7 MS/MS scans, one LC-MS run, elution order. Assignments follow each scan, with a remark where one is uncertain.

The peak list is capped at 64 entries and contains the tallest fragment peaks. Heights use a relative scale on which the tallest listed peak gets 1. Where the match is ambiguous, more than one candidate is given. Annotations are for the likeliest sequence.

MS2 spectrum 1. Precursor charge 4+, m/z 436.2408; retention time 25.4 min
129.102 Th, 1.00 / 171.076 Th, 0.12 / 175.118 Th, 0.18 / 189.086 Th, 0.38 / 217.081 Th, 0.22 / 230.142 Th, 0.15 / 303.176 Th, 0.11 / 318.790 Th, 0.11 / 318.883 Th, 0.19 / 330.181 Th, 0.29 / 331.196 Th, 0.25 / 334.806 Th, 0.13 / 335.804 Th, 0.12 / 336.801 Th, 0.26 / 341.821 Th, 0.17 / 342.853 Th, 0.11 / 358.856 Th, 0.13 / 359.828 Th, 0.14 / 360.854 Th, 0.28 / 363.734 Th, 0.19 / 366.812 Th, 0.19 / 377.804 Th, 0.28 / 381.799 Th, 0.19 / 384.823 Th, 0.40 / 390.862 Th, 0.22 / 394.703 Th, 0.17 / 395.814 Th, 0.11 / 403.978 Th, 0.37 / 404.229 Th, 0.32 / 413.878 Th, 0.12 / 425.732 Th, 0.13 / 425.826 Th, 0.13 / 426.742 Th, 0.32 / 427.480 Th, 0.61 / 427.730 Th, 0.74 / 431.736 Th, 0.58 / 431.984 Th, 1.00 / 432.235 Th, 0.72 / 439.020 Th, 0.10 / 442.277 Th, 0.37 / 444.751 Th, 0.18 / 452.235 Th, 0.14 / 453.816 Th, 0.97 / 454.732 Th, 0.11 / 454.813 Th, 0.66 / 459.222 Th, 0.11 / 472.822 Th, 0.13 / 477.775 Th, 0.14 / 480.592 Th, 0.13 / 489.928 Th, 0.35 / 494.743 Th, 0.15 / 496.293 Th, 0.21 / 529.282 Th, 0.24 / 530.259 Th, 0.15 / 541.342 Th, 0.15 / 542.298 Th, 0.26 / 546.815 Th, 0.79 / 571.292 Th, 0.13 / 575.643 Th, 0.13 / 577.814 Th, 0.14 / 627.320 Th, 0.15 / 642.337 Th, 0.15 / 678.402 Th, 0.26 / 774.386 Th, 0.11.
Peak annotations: {"y1": 175.118, "y3^2": 230.142, "y2": 303.176, "y5^2": 330.181, "y6^2": 394.703, "y13^4": 403.978, "y13^4 iso1": 404.229, "parent-H2O^4": 431.736, "parent-NH3^4": 431.984, "parent-NH3^4 iso1": 432.235, "y7^2": 459.222, "b8^2": 477.775, "b12^3": 480.592, "y8^2": 494.743, "y9^2": 530.259, "b9^2": 542.298, "y4-NH3": 571.292, "b10^2": 577.814, "b11^2": 642.337}
Match: EKLRRAAEEAERQR
Certainty: secure
Precursor error: -0.1 ppm
Protein: Hepatocyte growth factor-regulated tyrosine kinase substrate (HGS, O14964)

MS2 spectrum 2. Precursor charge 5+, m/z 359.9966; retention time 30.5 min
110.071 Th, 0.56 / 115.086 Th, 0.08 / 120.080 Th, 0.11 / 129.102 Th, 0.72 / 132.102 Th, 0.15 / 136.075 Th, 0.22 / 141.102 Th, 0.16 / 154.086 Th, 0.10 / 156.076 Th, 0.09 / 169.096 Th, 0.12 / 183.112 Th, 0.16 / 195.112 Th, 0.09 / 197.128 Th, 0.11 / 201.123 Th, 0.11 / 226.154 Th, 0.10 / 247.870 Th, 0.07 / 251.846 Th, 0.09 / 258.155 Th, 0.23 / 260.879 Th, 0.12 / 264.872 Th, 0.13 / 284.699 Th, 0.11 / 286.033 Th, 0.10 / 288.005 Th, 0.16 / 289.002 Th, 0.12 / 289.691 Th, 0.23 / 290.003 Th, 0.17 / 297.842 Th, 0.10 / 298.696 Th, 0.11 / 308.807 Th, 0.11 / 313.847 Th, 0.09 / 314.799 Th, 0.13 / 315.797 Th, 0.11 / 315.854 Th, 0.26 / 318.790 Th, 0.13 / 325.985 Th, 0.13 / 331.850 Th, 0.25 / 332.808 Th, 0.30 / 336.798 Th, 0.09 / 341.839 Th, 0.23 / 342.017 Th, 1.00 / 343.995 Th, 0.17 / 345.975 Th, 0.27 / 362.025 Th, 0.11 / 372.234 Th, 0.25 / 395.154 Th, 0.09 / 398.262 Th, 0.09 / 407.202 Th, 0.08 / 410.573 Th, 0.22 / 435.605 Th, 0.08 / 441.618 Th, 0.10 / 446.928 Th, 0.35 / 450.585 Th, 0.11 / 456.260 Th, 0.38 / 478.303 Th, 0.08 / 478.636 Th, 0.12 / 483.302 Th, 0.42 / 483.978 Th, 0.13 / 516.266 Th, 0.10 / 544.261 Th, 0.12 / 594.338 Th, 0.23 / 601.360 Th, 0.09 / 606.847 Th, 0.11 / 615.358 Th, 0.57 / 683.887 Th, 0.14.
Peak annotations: {"Imm-H": 110.071, "Imm-Y": 136.075, "b2": 258.155, "b5-H2O^2": 289.691, "b5^2": 298.696, "int(YSR)": 407.202, "b10^3": 410.573, "b11^3": 456.260, "b4": 483.302, "int(YSRH)": 544.261, "b10-NH3^2": 606.847, "b10^2": 615.358, "b11^2": 683.887}
Match: RTPKIQVYSRHPAEN
Certainty: favoured

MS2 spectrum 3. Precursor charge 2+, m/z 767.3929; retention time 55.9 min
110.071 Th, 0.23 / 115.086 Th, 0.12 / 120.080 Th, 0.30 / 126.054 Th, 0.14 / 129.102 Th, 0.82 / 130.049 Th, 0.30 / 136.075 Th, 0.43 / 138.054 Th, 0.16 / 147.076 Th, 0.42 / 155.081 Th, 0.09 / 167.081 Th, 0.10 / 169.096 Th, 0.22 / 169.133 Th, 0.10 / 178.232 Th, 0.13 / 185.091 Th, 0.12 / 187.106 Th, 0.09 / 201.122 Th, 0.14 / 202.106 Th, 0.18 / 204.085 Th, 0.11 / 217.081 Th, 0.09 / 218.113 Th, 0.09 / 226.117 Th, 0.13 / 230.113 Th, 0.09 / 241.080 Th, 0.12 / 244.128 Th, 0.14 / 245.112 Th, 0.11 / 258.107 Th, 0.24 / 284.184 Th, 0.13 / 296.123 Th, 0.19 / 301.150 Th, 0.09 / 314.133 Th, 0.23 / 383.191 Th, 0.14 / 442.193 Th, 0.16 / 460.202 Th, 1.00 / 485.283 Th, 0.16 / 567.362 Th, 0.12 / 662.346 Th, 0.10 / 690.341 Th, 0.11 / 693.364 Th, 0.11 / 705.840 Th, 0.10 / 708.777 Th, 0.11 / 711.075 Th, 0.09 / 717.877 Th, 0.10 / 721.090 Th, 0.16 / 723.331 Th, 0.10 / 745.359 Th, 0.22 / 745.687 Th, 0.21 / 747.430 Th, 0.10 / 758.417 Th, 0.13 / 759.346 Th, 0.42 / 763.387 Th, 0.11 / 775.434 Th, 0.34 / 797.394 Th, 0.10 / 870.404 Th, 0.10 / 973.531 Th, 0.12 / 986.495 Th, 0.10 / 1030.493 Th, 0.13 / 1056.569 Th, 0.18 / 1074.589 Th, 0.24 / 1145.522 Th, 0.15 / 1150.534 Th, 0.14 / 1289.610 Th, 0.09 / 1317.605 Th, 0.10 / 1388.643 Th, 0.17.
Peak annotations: {"Imm-F": 120.080, "y1-NH3": 130.049, "y1": 147.076, "y2-H2O": 258.107, "int(PSE-H2O)": 296.123, "int(PSE)": 314.133, "y4-H2O": 442.193, "y4": 460.202, "b6": 662.346, "b7-NH3": 758.417, "y7": 759.346, "b7": 775.434, "b9": 973.531, "b10-H2O": 1056.569, "b10": 1074.589}
Match: IKEFGSLPTTPSEQ
Certainty: probable
Precursor error: -0.6 ppm
Protein: Syntaxin-7 (STX7, O15400)

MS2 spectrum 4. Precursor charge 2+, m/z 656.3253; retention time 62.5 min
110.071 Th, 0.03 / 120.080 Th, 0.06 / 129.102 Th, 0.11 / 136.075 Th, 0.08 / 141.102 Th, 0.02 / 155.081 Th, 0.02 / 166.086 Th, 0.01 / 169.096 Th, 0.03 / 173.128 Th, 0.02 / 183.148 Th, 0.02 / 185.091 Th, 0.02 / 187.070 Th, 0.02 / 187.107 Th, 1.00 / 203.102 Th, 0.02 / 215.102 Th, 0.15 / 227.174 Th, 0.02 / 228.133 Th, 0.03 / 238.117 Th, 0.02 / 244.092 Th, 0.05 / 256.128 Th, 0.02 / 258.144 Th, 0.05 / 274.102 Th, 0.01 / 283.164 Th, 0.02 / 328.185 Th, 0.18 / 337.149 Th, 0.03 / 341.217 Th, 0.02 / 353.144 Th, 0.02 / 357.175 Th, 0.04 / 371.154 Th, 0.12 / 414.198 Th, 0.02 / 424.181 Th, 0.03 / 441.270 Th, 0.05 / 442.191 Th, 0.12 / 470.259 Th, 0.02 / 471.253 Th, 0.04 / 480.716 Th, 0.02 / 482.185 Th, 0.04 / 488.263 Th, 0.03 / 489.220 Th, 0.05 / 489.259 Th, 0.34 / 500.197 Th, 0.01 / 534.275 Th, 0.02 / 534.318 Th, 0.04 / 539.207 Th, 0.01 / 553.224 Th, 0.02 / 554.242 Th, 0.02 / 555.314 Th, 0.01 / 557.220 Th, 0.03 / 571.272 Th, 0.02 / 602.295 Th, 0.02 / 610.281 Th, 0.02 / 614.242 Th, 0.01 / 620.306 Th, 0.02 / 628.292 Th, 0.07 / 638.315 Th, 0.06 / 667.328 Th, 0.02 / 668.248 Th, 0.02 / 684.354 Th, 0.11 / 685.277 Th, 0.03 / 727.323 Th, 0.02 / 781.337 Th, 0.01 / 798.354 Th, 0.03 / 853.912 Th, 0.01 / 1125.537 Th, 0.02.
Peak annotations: {"y2-H2O": 169.096, "int(PS)": 185.091, "int(AD)": 187.070, "y2": 187.107, "b2": 215.102, "int(IL)": 227.174, "int(LN)": 228.133, "int(PSA-H2O)": 238.117, "int(NE)": 244.092, "int(PSA)": 256.128, "y3": 258.144, "int(SAD)": 274.102, "b3": 328.185, "int(ILN)": 341.217, "int(LNE)": 357.175, "int(PSAD)": 371.154, "b4": 441.270, "int(PSADA)": 442.191, "int(ILNE)": 470.259, "b5": 555.314, "y7-H2O": 610.281, "y7": 628.292, "b6-NH3": 667.328, "b6": 684.354, "b11": 1125.537}
Match: DVILNEPSADAPA
Certainty: secure
Precursor error: +0.5 ppm
Protein: Integral membrane protein 2B (ITM2B, Q9Y287)

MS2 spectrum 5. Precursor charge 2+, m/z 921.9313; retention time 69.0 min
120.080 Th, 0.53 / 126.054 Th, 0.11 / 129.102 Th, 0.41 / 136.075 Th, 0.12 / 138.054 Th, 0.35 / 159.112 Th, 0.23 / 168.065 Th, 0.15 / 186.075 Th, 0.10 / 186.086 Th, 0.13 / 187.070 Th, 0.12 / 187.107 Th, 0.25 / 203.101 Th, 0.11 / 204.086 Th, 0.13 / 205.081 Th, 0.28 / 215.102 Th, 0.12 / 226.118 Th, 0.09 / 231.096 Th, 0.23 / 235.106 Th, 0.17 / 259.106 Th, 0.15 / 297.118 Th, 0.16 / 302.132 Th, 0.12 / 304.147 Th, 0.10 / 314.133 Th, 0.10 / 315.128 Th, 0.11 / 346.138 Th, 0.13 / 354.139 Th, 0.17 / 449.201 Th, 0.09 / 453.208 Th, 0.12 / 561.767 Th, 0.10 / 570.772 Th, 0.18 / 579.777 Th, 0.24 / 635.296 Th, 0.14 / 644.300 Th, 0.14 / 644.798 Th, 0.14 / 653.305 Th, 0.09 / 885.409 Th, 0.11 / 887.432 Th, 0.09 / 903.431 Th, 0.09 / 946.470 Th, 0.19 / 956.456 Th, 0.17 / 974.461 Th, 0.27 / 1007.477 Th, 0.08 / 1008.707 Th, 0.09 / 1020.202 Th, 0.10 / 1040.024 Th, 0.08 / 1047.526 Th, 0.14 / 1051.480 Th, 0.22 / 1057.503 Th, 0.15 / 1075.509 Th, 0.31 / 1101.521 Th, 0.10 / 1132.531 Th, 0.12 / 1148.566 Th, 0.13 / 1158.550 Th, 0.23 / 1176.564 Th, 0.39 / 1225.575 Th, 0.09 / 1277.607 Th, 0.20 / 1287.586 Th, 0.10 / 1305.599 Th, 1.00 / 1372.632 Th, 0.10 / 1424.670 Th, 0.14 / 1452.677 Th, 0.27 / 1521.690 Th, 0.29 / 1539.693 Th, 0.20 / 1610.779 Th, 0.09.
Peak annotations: {"Imm-F": 120.080, "int(SV-CO)": 159.112, "int(GQ)": 186.086, "b2": 187.070, "int(SV)": 187.107, "int(TT)": 203.101, "y2": 205.081, "int(VD)": 215.102, "int(TE)": 231.096, "int(FS)": 235.106, "b3-H2O": 297.118, "int(EAT)": 302.132, "y3": 304.147, "b3": 315.128, "b4-H2O": 354.139, "int(FSVD)": 449.201, "b5-H2O": 453.208, "b11-H2O^2": 579.777, "b12-H2O^2": 644.300, "b12-NH3^2": 644.798, "b12^2": 653.305, "b8-H2O": 885.409, "b8": 903.431, "a9": 946.470, "b9-H2O": 956.456, "b9": 974.461, "b10-H2O": 1057.503, "b10": 1075.509, "a11": 1148.566, "b11-H2O": 1158.550, "b11": 1176.564, "y11": 1225.575, "a12": 1277.607, "b12-H2O": 1287.586, "b12": 1305.599, "y12": 1372.632, "a13": 1424.670, "b13": 1452.677, "b14-H2O": 1521.690, "b14": 1539.693}
Match: EGQGVFREATTEFSVDA
Certainty: secure
Precursor error: +2.6 ppm
Protein: Filamin-A (FLNA, P21333)

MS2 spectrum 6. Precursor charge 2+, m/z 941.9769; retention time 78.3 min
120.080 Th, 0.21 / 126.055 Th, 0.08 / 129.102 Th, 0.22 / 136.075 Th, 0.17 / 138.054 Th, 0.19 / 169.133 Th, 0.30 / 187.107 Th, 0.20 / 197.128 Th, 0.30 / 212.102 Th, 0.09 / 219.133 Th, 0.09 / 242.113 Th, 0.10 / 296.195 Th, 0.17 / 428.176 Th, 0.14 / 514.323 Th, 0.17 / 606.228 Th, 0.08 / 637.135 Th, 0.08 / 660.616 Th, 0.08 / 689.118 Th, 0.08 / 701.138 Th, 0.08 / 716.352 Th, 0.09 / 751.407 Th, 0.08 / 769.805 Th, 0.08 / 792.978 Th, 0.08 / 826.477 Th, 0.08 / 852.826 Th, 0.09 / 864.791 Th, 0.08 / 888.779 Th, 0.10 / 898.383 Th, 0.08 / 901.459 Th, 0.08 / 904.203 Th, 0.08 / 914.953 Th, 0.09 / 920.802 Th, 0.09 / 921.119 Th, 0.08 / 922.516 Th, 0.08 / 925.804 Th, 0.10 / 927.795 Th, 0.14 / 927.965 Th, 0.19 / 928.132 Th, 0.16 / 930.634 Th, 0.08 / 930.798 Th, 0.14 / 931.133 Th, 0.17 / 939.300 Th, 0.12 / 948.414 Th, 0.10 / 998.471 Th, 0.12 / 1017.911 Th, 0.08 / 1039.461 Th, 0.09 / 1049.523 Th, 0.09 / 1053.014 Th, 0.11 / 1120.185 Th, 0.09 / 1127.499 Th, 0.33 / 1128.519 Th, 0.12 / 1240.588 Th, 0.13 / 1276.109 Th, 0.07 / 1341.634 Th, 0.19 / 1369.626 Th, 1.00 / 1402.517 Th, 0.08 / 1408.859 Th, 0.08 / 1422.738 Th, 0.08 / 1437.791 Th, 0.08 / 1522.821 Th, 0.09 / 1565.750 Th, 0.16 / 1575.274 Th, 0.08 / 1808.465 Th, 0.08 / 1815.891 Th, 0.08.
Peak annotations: {"y2": 219.133, "b3": 242.113, "int(PVV)": 296.195, "b5": 428.176, "y5": 514.323, "b11": 998.471, "b12": 1127.499, "b13": 1240.588, "a14": 1341.634, "b14": 1369.626, "b16": 1565.750}
Match: [+42.0106]-AGAEGAAGRQSELEPVVSL
Certainty: probable
Precursor error: -2.1 ppm
Protein: Putative E3 ubiquitin-protein ligase UBR7 (UBR7, Q8N806)

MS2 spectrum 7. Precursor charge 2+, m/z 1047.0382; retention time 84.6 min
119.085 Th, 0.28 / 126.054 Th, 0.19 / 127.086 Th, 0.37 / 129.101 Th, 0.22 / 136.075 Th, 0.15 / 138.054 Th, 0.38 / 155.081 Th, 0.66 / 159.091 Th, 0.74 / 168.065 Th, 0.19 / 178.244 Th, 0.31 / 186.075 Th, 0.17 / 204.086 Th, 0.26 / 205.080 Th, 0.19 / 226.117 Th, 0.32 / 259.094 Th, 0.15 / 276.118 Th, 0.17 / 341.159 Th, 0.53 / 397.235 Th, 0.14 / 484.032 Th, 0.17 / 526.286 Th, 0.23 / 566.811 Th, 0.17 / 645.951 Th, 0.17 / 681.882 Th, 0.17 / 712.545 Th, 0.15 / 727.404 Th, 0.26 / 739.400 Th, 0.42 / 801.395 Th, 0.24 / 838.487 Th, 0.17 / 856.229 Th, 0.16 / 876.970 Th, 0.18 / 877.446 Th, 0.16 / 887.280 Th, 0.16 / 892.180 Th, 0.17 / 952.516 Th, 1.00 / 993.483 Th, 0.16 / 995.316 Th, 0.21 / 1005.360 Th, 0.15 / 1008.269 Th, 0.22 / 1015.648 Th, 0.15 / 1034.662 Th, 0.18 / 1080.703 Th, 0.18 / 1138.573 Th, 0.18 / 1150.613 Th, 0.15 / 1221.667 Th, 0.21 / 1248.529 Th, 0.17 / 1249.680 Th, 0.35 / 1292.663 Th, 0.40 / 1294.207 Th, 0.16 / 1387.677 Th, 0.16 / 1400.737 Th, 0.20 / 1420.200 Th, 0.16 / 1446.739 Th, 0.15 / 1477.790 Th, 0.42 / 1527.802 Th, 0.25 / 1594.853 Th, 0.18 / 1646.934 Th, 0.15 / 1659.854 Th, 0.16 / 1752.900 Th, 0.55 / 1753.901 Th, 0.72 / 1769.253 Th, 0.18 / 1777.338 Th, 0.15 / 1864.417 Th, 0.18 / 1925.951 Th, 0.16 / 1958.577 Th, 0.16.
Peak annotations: {"a2": 127.086, "b2": 155.081, "Imm-W": 159.091, "y2": 205.080, "y3": 276.118, "b3": 341.159, "int(PTVLD)": 526.286, "y8": 801.395, "b12": 1292.663, "y15": 1527.802, "y17": 1752.900, "y17 iso1": 1753.901}
Match: GPWPQGATLRLDPTVLDAGE
Certainty: probable
Precursor error: +1.4 ppm
Protein: Chondroitin sulfate proteoglycan 4 (CSPG4, Q6UVK1)

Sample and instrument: Sample source (organism): Homo sapiens. Sample conditions: material: tumor tissue; clinical group: clear cell renal cell carcinoma; extract: HLA class II peptides (Tü39 and L243 immunoprecipitation). No protease was added before measurement. Precursors were fragmented using HCD; instrument: LTQ Orbitrap.